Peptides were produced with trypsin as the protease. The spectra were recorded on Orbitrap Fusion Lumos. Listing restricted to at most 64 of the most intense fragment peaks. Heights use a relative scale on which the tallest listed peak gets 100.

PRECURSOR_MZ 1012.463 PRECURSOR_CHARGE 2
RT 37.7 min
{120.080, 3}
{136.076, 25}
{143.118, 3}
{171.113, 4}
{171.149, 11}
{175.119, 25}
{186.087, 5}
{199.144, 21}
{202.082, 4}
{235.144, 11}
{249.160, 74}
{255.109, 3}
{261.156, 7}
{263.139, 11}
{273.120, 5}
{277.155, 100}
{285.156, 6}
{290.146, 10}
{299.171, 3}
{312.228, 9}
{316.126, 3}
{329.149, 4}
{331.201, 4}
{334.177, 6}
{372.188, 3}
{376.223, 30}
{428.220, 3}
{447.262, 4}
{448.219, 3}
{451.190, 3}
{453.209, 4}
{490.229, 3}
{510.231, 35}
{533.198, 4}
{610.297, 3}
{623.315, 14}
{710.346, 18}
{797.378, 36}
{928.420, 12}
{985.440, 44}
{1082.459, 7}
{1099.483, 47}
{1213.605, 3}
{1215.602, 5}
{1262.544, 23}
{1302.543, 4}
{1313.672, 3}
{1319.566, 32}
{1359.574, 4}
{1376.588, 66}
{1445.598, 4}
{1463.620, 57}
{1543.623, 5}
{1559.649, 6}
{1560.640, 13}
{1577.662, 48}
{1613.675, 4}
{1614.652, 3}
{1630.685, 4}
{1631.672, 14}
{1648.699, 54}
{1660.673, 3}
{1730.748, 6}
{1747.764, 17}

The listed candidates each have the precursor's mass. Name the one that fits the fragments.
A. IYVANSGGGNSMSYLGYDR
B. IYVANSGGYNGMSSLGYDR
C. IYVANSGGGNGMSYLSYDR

IYVANSGGYNGMSSLGYDR, choice B. Matching the b and y ions to the spectrum gives 15 for A, 20 for B and 13 for C.

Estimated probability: 99%
Ion assignments:
  136.076 Y immonium
  143.118 internal VA-CO
  171.113 internal VA
  175.119 y1
  186.087 internal AN
  202.082 internal NS
  235.144 internal YV-CO
  249.160 a2
  263.139 internal YV
  273.120 y2-NH3
  277.155 b2
  285.156 internal VAN
  290.146 y2
  316.126 internal NSGG
  334.177 internal YVA
  372.188 internal VANS
  376.223 b3
  447.262 b4
  448.219 internal YVAN
  453.209 y3
  510.231 y4
  623.315 y5
  710.346 y6
  797.378 y7
  928.420 y8
  985.440 y9
  1082.459 y10-NH3
  1099.483 y10
  1262.544 y11
  1302.543 y12-NH3
  1319.566 y12
  1359.574 y13-NH3
  1376.588 y13
  1445.598 y14-H2O
  1463.620 y14
  1559.649 y15-H2O
  1560.640 y15-NH3
  1577.662 y15
  1630.685 y16-H2O
  1631.672 y16-NH3
  1648.699 y16
  1730.748 y17-NH3
  1747.764 y17